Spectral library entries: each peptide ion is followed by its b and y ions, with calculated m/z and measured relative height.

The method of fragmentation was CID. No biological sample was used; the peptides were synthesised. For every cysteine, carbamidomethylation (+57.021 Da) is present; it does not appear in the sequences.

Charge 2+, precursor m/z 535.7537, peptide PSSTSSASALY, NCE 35
889.426=999 "b10"
776.342=475 "b9"
453.234=459 "y4"
618.273=426 "b7"
182.081=393 "y1"
295.165=360 "y2"
705.305=164 "b8"
366.202=115 "y3"
524.271=98 "y5"
611.304=82 "y6"
460.204=66 "b5"
547.236=66 "b6"
373.172=49 "b4"
185.092=33 "b2"
272.124=33 "b3"
698.336=33 "y7"

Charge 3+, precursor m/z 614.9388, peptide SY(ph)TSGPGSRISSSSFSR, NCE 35
757.348=999 "y7"
662.834=350 "y13^2"
706.350=350 "y14^2"
634.323=330 "y12^2"
331.069=200 "b2"
432.117=90 "b3"
513.770=50 "y9^2"
487.192=40 "b9^2"
543.734=40 "b10^2"
557.286=40 "y10^2"
670.315=40 "y6"
583.283=30 "y5"
878.389=30 "y16^2"
496.251=20 "y4"
519.149=20 "b4"
576.170=20 "b5"
585.797=20 "y11^2"
587.250=20 "b11^2"
870.432=20 "y8"
973.378=10 "b9"

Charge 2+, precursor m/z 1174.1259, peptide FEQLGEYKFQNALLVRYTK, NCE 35
1352.769=999 "y11"
1643.927=539 "y13"
1036.070=500 "y17^2"
1480.863=470 "y12"
1077.641=460 "y9"
1205.700=460 "y10"
1101.073=450 "b18^2"
779.477=350 "y6"
963.599=350 "y8"
567.325=320 "y4"
972.041=310 "y16^2"
1142.552=310 "b9"
1829.991=290 "y15"
892.561=270 "y7"
969.018=260 "b16^2"
915.499=230 "y15^2"
666.393=190 "y5"
822.467=190 "y13^2"
1780.927=190 "b15"
1050.549=180 "b17^2"
1270.610=140 "b10"
1568.774=140 "b13"
867.388=110 "b7"
405.177=100 "b3"
704.325=100 "b6"
1681.858=100 "b14"
1384.653=90 "b11"
1772.969=80 "y14"
995.483=70 "b8"
1455.690=70 "b12"
411.224=60 "y3"
1943.075=60 "y16"
676.888=50 "y11^2"
886.988=50 "y14^2"
1937.028=50 "b16"
518.261=40 "b4"
575.282=30 "b5"
539.324=20 "y9^2"
740.935=20 "y12^2"
635.809=10 "b10^2"
890.967=10 "b15^2"

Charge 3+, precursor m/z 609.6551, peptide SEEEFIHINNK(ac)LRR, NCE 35
805.942=999 "y12^2"
741.420=300 "y11^2"
676.899=230 "y10^2"
603.365=150 "y9^2"
546.823=120 "y8^2"
217.082=60 "b2"
478.293=40 "y7^2"
870.463=30 "y13^2"
346.124=20 "b3"
421.751=20 "y6^2"
475.167=20 "b4"

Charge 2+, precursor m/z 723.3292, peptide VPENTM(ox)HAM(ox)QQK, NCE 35
673.795=999 "y11^2"
650.276=235 "b11^2"
758.361=235 "y6"
550.265=176 "y4"
560.747=176 "y9^2"
621.302=176 "y5"
688.297=176 "b6"
1006.444=176 "y8"
586.247=118 "b10^2"
625.269=118 "y10^2"
825.356=118 "b7"
896.393=118 "b8"
1120.487=118 "y9"
1043.428=59 "b9"
1171.487=59 "b10"
1249.530=59 "y10"

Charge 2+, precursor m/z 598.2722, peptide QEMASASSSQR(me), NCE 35
736.358=999 "y7"
578.289=989 "y5"
404.225=639 "y3"
649.326=629 "y6"
491.257=569 "y4"
807.396=350 "y8"
547.218=320 "b5"
938.436=310 "y9"
460.186=180 "b4"
469.722=160 "y9^2"
534.243=110 "y10^2"
618.255=110 "b6"
389.149=100 "b3"
258.108=90 "b2"
317.193=90 "y2"
189.135=70 "y1"
792.319=70 "b8"
368.683=50 "y7^2"
879.351=50 "b9"
705.287=20 "b7"
1007.410=20 "b10"
1067.479=20 "y10"
325.167=10 "y6^2"

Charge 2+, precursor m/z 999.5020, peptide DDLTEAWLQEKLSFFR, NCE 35
1167.652=999 "y9"
884.475=979 "y14^2"
1054.568=889 "y8"
1353.731=699 "y10"
941.989=679 "y15^2"
926.509=599 "y7"
556.288=569 "y4"
797.467=559 "y6"
669.372=460 "y5"
1424.769=410 "y11"
712.888=400 "y11^2"
827.933=330 "y13^2"
777.409=190 "y12^2"
831.352=190 "b7"
1442.716=170 "b12"
944.436=160 "b8"
677.369=150 "y10^2"
469.256=120 "y3"
645.273=120 "b6"
1553.811=120 "y12"
1201.537=110 "b10"
584.330=60 "y9^2"
322.187=50 "y2"
1654.859=50 "y13"
445.193=40 "b4"
574.235=40 "b5"
1072.495=40 "b9"
1529.748=40 "b13"
344.145=30 "b3"
1329.632=30 "b11"
1823.885=20 "b15"
1676.817=10 "b14"

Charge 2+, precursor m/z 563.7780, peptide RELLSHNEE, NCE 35
490.251=999 "b8^2"
425.730=460 "b7^2"
736.410=260 "b6"
512.319=220 "b4"
599.351=140 "b5"
615.237=110 "y5"
528.205=100 "y4"
368.709=90 "b6^2"
391.146=60 "y3"
850.453=50 "b7"
399.235=40 "b3"
485.727=30 "y8^2"
286.151=20 "b2"
728.321=20 "y6"
841.405=20 "y7"

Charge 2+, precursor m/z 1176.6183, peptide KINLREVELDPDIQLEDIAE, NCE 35
1210.679=999 "b10"
1142.558=310 "y10"
1011.031=240 "b17^2"
1103.092=210 "b19^2"
1095.652=180 "b9"
1067.573=160 "b18^2"
1422.759=150 "b12"
982.568=100 "b8"
1535.843=90 "b13"
953.518=70 "b16^2"
853.525=60 "b7"
888.996=40 "b15^2"
1663.901=40 "b14"
754.457=20 "b6"
817.394=20 "y7"
832.454=20 "b14^2"
930.478=20 "y8"
1112.571=20 "y19^2"
1257.584=20 "y11"
1776.985=20 "b15"
469.313=10 "b4"
689.335=10 "y6"
768.425=10 "b13^2"
1370.669=10 "y12"

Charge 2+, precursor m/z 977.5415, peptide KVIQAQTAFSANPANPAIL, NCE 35
911.994=999 "b18^2"
1541.807=500 "b15"
1259.674=380 "b12"
855.452=270 "b17^2"
695.409=220 "y7"
413.276=200 "y4"
1145.631=180 "b11"
840.494=150 "b8"
809.452=130 "y8"
987.562=110 "b9"
1427.764=110 "b14"
771.407=100 "b15^2"
967.521=90 "y10"
1114.589=90 "y11"
880.489=80 "y9"
819.934=70 "b16^2"
1074.594=60 "b10"
769.457=50 "b7"
527.319=40 "y5"
668.409=40 "b6"
1185.626=40 "y12"
1286.674=40 "y13"
537.801=20 "b10^2"
540.350=20 "b5"
678.867=20 "b13^2"
714.386=20 "b14^2"
1356.727=20 "b13"
1414.733=20 "y14"
1613.828=20 "y16"
341.255=10 "b3"
469.313=10 "b4"
630.341=10 "b12^2"
1485.770=10 "y15"

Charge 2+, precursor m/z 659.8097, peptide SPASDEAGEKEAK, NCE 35
732.389=999 "y7"
567.767=958 "y11^2"
616.294=944 "y12^2"
1063.490=712 "y10"
861.431=684 "y8"
976.458=602 "y9"
1172.507=561 "b12"
1101.469=493 "b11"
475.287=424 "y4"
1134.527=383 "y11"
844.332=315 "b9"
604.330=246 "y5"
256.129=233 "b3"
458.188=233 "b5"
218.150=219 "y2"
347.193=219 "y3"
532.249=219 "y10^2"
488.733=123 "y9^2"
658.268=82 "b7"
972.427=82 "b10"
486.717=55 "b10^2"
551.238=55 "b11^2"

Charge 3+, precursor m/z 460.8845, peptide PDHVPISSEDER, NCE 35
449.214=999 "b4"
722.295=310 "y6"
539.246=240 "b10^2"
304.162=220 "y2"
330.179=220 "b6^2"
419.188=170 "y3"
635.263=170 "y5"
361.651=140 "y6^2"
659.351=140 "b6"
548.231=130 "y4"
373.695=120 "b7^2"
273.637=90 "b5^2"
318.135=80 "y5^2"
546.267=80 "b5"
417.211=60 "b8^2"
481.733=60 "b9^2"
350.146=50 "b3"
746.383=50 "b7"
175.119=40 "y1"
516.254=30 "y9^2"
835.379=20 "y7"
584.783=10 "y10^2"
603.767=10 "b11^2"
642.297=10 "y11^2"
833.415=10 "b8"

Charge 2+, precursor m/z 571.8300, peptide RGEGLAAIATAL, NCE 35
506.283=999 "b11^2"
768.436=916 "b8"
470.764=833 "b10^2"
839.473=583 "b9"
940.521=500 "b10"
375.224=416 "y4"
420.240=333 "b9^2"
488.308=333 "y5"
203.139=250 "y2"
655.352=250 "b7"
304.187=166 "y3"
384.722=166 "b8^2"
513.278=166 "b5"
1011.558=166 "b11"

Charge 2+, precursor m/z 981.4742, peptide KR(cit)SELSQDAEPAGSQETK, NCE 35
817.405=999 "y8"
1676.761=430 "y16"
1017.485=420 "y10"
1145.543=280 "b10"
1347.602=220 "y13"
945.464=180 "b8"
946.448=170 "y9"
1132.512=150 "y11"
649.315=110 "y6"
1460.686=90 "y14"
1260.570=60 "y12"
917.427=40 "y17^2"
1313.633=40 "b12"
592.294=30 "y5"
830.437=30 "b7"
838.884=30 "y16^2"
1016.501=30 "b9"
1589.729=30 "y15"
1714.788=30 "b16"
505.262=20 "y4"
615.346=20 "b5"
685.831=20 "b13^2"
720.352=20 "y7"
1242.596=20 "b11"
502.262=10 "b4"
702.378=10 "b6"
857.898=10 "b16^2"
908.421=10 "b17^2"
1370.655=10 "b13"
1457.687=10 "b14"
1585.745=10 "b15"